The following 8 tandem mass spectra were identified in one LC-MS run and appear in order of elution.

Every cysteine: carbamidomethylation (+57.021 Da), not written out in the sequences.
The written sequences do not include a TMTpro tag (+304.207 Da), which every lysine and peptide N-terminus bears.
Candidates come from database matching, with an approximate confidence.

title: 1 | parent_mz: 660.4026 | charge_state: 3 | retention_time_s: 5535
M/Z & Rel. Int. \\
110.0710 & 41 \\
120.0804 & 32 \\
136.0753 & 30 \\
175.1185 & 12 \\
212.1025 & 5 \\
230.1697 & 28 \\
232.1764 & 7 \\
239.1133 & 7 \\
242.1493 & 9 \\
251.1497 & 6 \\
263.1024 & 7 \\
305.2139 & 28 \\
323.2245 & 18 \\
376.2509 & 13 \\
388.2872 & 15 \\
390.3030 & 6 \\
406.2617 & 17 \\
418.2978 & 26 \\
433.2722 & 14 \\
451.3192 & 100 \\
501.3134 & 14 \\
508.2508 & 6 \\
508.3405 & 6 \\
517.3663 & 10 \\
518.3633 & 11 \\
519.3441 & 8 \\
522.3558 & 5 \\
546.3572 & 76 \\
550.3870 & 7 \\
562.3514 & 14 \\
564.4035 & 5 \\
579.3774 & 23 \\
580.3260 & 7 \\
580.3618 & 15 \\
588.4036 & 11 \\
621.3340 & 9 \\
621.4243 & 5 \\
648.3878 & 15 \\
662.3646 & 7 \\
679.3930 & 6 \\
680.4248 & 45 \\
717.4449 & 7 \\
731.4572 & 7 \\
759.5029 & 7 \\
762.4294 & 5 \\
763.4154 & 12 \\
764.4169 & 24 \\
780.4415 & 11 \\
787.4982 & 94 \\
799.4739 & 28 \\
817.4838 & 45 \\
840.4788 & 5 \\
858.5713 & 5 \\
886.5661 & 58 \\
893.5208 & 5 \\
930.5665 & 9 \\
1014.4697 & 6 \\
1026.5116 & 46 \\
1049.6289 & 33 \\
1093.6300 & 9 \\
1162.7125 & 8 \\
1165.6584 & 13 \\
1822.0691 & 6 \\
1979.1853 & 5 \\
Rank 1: AGLLQVYIHTQK
Conf.: very high, 99%
Formula: C79[13C]14H153N19[15N]4O23 | Precursor mass error: -0.1 ppm | Intensity explained: 61% | Bond coverage: 10 of 11 | From protein: Ribosomal RNA small subunit methyltransferase NEP1 (Emg1, O35130) | Organism: Mus musculus
Labelled peaks:
y1 451.3192
b5 787.4982
b3 546.3572
b6 886.5661
y3 680.4248
y4 817.4838
immonium H 110.0710
b7 1049.6289
immonium Y 136.0753
whole tag 305.2139
y4-H2O 799.4739
y2 579.3774
b2 433.2722
y2-NH3 562.3514
b1 376.2509
a3 518.3633
y6 1093.6300
y5 930.5665
LQ internal 242.1493
b8 1162.7125
HT internal 239.1133
a5 759.5029
IH internal 251.1497
a6 858.5713
precursor 1979.1853

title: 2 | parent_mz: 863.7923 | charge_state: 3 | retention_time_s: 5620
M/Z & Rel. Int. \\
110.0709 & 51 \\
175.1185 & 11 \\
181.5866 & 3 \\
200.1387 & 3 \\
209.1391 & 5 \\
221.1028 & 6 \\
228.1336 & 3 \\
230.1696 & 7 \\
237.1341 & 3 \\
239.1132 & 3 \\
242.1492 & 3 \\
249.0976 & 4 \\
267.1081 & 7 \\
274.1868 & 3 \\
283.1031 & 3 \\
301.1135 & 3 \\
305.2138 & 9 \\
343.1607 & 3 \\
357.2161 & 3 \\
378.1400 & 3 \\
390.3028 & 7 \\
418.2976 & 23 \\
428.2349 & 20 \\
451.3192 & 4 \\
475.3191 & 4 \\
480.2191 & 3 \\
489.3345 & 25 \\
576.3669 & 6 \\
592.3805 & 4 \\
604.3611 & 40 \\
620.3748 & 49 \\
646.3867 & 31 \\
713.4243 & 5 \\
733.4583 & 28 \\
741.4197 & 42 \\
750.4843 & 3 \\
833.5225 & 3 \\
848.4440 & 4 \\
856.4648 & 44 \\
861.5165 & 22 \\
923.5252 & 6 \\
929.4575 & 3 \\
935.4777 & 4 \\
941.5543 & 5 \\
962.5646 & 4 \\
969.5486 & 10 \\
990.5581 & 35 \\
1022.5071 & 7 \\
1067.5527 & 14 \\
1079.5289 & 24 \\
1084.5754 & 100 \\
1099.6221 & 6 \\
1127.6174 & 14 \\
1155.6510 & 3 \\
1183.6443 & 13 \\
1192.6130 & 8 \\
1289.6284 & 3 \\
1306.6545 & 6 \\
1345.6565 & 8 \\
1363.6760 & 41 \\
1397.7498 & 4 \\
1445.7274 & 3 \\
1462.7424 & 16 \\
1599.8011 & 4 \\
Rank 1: LAMLQEHVGNLGSSSDLASTVR
Conf.: very high, 99%
Formula: C103[13C]7H186N30[15N]2O37S | Precursor mass error: -0.1 ppm | Intensity explained: 58% | Bond coverage: 17 of 21 | From protein: Cytoskeleton-associated protein 4 (Ckap4, Q8BMK4) | Organism: Mus musculus
Labelled peaks:
immonium H 110.0709
b3 620.3748
y14 1363.6760
b6 990.5581
y6 646.3867
b4 733.4583
b2 489.3345
y11 1079.5289
b1 418.2976
b5 861.5165
y15 1462.7424
b7 1127.6174
y1 175.1185
whole tag 305.2138
y14-H2O 1345.6565
y12 1192.6130
a1 390.3028
EH internal 267.1081
y10 1022.5071
y13 1306.6545
a7 1099.6221
HV-CO internal 209.1391
y9 935.4777
y16 1599.8011
a6 962.5646
y8 848.4440
b10 1397.7498
a3 592.3805
EH-H2O internal 249.0976
NL-CO internal 200.1387
LQ internal 242.1492
HV internal 237.1341
NL internal 228.1336
y15-NH3 1445.7274
a5 833.5225
EH-CO internal 239.1132
y13-NH3 1289.6284
y2 274.1868

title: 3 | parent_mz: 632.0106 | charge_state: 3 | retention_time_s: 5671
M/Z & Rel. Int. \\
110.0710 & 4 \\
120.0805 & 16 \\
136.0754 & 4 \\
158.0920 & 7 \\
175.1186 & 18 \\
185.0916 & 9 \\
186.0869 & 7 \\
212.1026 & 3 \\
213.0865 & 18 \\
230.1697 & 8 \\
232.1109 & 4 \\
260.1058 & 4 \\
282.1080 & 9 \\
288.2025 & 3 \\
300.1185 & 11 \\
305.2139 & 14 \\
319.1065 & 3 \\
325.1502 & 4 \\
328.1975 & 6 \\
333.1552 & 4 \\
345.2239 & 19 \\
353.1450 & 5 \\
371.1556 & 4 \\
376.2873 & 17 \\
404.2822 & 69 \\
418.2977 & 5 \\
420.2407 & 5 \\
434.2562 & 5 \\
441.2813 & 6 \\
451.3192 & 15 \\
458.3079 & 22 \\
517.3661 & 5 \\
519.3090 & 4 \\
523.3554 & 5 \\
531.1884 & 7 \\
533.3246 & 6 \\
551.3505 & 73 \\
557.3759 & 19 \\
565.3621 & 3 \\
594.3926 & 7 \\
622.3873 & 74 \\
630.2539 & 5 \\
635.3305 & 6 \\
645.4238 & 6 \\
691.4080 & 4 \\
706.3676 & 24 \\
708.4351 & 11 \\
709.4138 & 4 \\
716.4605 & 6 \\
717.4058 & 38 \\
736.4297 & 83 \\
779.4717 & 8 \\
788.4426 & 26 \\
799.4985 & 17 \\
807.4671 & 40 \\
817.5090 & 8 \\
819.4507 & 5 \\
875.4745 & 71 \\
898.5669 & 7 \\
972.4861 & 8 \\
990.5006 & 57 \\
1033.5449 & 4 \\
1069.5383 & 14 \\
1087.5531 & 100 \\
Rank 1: VFANAPDSACVIGLR
Conf.: very high, 99%
Formula: C77[13C]7H137N21[15N]2O24S | Precursor mass error: -0.2 ppm | Intensity explained: 85% | Bond coverage: 14 of 14 | From protein: ATP-dependent 6-phosphofructokinase, liver type (Pfkl, P12382) | Organism: Mus musculus
Labelled peaks:
y10 1087.5531
b4 736.4297
b3 622.3873
b2 551.3505
y8 875.4745
b1 404.2822
y9 990.5006
b5 807.4671
y6 717.4058
y7 788.4426
y4 458.3079
y3 345.2239
y5 557.3759
PD internal 213.0865
y1 175.1186
a1 376.2873
immonium F 120.0805
whole tag 305.2139
y10-H2O 1069.5383
PDS internal 300.1185
a4 708.4351
PD-CO internal 185.0916
PDS-H2O internal 282.1080
y9-H2O 972.4861
a5 779.4717
a3 594.3926
y1-NH3 158.0920
AN internal 186.0869
PDSAC internal 531.1884
y3-NH3 328.1975
y4-NH3 441.2813
a2 523.3554
PDSACV internal 630.2539
CV-CO internal 232.1109
CV internal 260.1058
APDS internal 371.1556
FAN internal 333.1552
y2 288.2025
SAC internal 319.1065

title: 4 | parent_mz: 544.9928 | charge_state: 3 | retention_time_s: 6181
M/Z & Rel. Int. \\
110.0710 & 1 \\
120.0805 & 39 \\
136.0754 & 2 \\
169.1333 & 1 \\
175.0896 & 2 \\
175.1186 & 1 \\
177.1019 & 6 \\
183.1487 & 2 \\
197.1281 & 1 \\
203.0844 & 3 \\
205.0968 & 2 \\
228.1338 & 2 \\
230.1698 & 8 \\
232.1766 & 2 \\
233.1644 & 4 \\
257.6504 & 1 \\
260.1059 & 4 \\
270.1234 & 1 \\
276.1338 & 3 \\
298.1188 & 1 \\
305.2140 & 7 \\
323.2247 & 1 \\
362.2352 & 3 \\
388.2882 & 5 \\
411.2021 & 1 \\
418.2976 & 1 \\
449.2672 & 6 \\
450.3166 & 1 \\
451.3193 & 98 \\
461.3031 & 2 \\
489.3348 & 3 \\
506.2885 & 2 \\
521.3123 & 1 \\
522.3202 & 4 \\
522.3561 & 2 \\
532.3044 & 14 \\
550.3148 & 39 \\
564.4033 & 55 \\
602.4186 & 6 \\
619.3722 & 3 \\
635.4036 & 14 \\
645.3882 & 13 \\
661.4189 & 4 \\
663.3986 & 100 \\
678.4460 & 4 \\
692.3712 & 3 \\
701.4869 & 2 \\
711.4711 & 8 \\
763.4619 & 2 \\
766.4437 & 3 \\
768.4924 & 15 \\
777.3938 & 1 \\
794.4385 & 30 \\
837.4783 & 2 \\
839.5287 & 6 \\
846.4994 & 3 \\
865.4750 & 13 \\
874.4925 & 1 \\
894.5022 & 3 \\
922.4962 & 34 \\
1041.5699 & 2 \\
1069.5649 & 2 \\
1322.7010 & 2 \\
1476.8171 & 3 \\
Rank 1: GSTLMAGFLK
Conf.: very high, 99%
Formula: C62[13C]14H127N13[15N]4O19S | Precursor mass error: -0.0 ppm | Intensity explained: 87% | Bond coverage: 9 of 9 | From protein: Sodium/myo-inositol cotransporter (Slc5a3, Q9JKZ2) | Organism: Mus musculus
Labelled peaks:
b4 663.3986
y1 451.3193
y2 564.4033
b3 550.3148
immonium F 120.0805
b7 922.4962
b5 794.4385
y4 768.4924
b3-H2O 532.3044
a4 635.4036
b6 865.4750
b4-H2O 645.3882
y3 711.4711
whole tag 305.2140
y5 839.5287
GF-CO internal 177.1019
b2 449.2672
a3 522.3202
MAG internal 260.1059
AGF internal 276.1338
MA internal 203.0844
b1 362.2352
a5 766.4437
a7 894.5022
a8 1041.5699
a6 837.4783
MA-CO internal 175.0896
GF internal 205.0968
b8 1069.5649

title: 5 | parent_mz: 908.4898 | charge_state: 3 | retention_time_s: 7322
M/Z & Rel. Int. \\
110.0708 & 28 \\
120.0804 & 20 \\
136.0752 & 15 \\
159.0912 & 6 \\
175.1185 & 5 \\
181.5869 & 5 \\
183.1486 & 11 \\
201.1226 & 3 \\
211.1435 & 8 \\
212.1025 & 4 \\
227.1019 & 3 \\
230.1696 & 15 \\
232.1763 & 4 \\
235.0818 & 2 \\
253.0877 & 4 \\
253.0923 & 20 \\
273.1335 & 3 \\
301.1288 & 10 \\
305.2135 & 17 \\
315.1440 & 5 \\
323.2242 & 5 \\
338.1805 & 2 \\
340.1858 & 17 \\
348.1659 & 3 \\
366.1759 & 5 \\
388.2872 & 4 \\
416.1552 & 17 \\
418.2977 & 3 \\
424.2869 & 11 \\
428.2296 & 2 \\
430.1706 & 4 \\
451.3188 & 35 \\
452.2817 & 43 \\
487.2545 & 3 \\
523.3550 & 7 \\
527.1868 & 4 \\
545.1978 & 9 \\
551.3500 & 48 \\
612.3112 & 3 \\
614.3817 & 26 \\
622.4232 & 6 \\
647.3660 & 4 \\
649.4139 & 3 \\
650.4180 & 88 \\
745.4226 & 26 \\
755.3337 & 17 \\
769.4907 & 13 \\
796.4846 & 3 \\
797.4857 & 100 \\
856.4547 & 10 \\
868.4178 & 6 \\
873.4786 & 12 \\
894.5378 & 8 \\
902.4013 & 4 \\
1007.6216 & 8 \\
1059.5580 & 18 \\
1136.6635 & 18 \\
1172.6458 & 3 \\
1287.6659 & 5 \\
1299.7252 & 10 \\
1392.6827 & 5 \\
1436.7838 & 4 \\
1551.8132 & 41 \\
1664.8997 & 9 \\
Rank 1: FVVFPIEYHDIWQMYK
Conf.: very high, 99%
Formula: C121[13C]14H193N23[15N]4O30S | Precursor mass error: -0.1 ppm | Intensity explained: 89% | Bond coverage: 15 of 15 | From protein: Ribonucleoside-diphosphate reductase subunit M2 (Rrm2, P11157) | Organism: Mus musculus
Labelled peaks:
b4 797.4857
b3 650.4180
b2 551.3500
b1 452.2817
b10 1551.8132
y1 451.3188
immonium H 110.0708
y2 614.3817
y3 745.4226
immonium F 120.0804
HD internal 253.0923
b7 1136.6635
y5 1059.5580
whole tag 305.2135
PIE internal 340.1858
PIEYHD internal 755.3337
YHD internal 416.1552
immonium Y 136.0752
a4 769.4907
y4 873.4786
PI-CO internal 183.1486
a1 424.2869
b8 1299.7252
y4-NH3 856.4547
YH internal 301.1288
EYHD internal 545.1978
b11 1664.8997
PI internal 211.1435
b5 894.5378
b6 1007.6216
a2 523.3550
a3 622.4232
immonium W 159.0912
HDI internal 366.1759
y7 1287.6659
WQ internal 315.1440
b9 1436.7838
EYH internal 430.1706
FPIE internal 487.2545
y6 1172.6458
YH-CO internal 273.1335
IWQ internal 428.2296

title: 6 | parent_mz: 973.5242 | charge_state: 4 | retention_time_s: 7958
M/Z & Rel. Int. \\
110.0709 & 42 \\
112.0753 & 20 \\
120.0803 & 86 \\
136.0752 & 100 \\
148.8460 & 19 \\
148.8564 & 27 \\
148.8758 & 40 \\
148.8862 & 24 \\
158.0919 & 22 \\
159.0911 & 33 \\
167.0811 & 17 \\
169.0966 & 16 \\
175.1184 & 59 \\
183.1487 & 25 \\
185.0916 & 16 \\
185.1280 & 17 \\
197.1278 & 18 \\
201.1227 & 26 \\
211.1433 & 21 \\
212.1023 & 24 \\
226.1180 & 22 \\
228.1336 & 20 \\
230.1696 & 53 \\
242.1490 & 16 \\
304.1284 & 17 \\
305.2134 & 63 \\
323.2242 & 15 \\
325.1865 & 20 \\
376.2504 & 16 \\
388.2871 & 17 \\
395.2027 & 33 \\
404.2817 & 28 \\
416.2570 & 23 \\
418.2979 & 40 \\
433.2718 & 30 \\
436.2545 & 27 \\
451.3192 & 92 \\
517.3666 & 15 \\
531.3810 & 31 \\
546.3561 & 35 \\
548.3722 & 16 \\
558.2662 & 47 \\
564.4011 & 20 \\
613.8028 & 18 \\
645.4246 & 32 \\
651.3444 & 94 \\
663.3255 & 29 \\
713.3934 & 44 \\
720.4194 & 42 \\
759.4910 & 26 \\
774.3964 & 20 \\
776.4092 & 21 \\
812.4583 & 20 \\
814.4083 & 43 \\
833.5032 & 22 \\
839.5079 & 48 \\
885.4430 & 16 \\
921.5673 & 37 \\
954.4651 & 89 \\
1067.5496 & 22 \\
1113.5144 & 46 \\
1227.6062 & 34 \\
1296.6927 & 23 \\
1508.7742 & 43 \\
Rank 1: MSQYASLLAAQGSIAAALAFLPDNTNQPNIVQLR
Conf.: high, 90%
Formula: C166[13C]7H281N45[15N]2O52S | Precursor mass error: -0.2 ppm | Intensity explained: 37% | Bond coverage: 9 of 33 | From protein: Protein transport protein Sec31A (Sec31a, Q3UPL0) | Organism: Mus musculus
Labelled peaks:
immonium Y 136.0752
b3 651.3444
b6-H2O 954.4651
immonium F 120.0803
whole tag 305.2134
y1 175.1184
y7 839.5079
b4 814.4083
y13 1508.7742
b1 436.2545
y11 1296.6927
y3 416.2570
y1-NH3 158.0919
b7-H2O 1067.5496
PNI internal 325.1865
b5 885.4430

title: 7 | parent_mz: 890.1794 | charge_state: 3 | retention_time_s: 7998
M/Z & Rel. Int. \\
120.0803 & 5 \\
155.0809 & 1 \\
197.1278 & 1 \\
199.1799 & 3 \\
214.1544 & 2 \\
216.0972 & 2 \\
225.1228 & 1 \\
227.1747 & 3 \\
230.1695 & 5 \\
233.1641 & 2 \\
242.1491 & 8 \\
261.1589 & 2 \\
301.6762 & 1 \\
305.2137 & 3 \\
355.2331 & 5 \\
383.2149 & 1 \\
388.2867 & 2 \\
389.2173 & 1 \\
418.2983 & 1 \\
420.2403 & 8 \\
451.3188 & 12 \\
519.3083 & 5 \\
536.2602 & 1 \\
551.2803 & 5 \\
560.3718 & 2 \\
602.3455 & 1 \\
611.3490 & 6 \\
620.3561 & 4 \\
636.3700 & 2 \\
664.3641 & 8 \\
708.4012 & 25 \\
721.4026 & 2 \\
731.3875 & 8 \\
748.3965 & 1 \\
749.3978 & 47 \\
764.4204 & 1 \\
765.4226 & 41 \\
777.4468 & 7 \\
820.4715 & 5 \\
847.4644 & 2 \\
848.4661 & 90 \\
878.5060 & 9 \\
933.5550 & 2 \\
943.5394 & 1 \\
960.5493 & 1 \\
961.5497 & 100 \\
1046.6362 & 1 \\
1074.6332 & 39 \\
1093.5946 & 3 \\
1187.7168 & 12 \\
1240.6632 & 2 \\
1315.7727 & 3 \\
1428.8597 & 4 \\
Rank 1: DVTEVLILQLFSQIGPCK
Conf.: very high, 99%
Formula: C109[13C]14H204N24[15N]4O34S | Precursor mass error: -0.1 ppm | Intensity explained: 92% | Bond coverage: 16 of 17 | From protein: Nucleolysin TIAR (Tial1, P70318) | Organism: Mus musculus
Labelled peaks:
b6 961.5497
b5 848.4661
b4 749.3978
y4 765.4226
b7 1074.6332
y3 708.4012
b8 1187.7168
y1 451.3188
y5 878.5060
LQ internal 242.1491
b1 420.2403
b4-H2O 731.3875
y2 611.3490
immonium F 120.0803
a5 820.4715
b2 519.3083
ILQ internal 355.2331
b3 620.3561
b10 1428.8597
whole tag 305.2137
b9 1315.7727
LI-CO internal 199.1799
LI internal 227.1747
y7 1093.5946
a6 933.5550
SQ internal 216.0972
LQ-CO internal 214.1544
a4 721.4026
LF internal 261.1589
y8 1240.6632
LF-CO internal 233.1641
b3-H2O 602.3455
a7 1046.6362
QLF internal 389.2173
b6-H2O 943.5394
y4-NH3 748.3965
GP internal 155.0809
y4 2+ 383.2149

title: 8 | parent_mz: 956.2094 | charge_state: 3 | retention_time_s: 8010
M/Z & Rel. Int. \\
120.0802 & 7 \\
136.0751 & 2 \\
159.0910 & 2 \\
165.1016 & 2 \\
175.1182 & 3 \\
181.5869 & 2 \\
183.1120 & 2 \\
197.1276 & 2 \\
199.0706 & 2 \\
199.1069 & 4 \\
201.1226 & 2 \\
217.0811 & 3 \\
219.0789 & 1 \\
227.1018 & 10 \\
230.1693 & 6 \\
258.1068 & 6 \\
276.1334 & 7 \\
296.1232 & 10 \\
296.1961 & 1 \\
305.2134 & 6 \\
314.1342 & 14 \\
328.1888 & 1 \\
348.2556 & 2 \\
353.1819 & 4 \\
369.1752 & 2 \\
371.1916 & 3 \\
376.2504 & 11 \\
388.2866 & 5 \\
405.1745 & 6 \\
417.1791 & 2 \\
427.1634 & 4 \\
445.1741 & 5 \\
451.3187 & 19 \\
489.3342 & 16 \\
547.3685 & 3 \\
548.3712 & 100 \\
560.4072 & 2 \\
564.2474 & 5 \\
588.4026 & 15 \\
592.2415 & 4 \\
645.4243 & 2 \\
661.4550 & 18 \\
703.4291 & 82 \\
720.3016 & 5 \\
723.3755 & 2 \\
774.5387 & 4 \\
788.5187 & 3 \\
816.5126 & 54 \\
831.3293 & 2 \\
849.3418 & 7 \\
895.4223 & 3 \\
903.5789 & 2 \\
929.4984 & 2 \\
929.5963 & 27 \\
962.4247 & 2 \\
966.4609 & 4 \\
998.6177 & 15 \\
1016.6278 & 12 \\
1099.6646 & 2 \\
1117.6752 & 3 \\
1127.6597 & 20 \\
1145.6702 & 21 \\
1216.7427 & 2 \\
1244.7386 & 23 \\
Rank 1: ALVDILSEVPESMFQEILPK
Conf.: very high, 99%
Formula: C119[13C]14H218N24[15N]4O38S | Precursor mass error: +0.2 ppm | Intensity explained: 89% | Bond coverage: 14 of 19 | From protein: Myb-binding protein 1A (Mybbp1a, Q7TPV4) | Organism: Mus musculus
Labelled peaks:
y2 548.3712
b4 703.4291
b5 816.5126
b6 929.5963
b9 1244.7386
b8 1145.6702
b8-H2O 1127.6597
y1 451.3187
y3 661.4550
b2 489.3342
b3 588.4026
b7-H2O 998.6177
PES internal 314.1342
b7 1016.6278
b1 376.2504
PES-H2O internal 296.1232
PE internal 227.1018
immonium F 120.0802
FQ internal 276.1334
FQE internal 405.1745
QE internal 258.1068
whole tag 305.2134
PESM internal 445.1741
PESMFQ internal 720.3016
PE-CO internal 199.1069
QEI-H2O internal 353.1819
y4 774.5387
PESMF internal 592.2415
a5 788.5187
a8 1117.6752
SE internal 217.0811
QEI internal 371.1916
LS internal 201.1226
LS-H2O internal 183.1120
SE-H2O internal 199.0706
a9 1216.7427
a1 348.2556
a3 560.4072
VP internal 197.1276
y5 903.5789
SM internal 219.0789

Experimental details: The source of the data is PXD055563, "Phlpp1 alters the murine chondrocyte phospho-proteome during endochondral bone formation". In terms of species, the sample is from Mus musculus. Sample conditions: material: chondrocytes; extract: total protein (unenriched); fraction: 11. The protease used was trypsin. Mass spectrometer used: Orbitrap Fusion Lumos.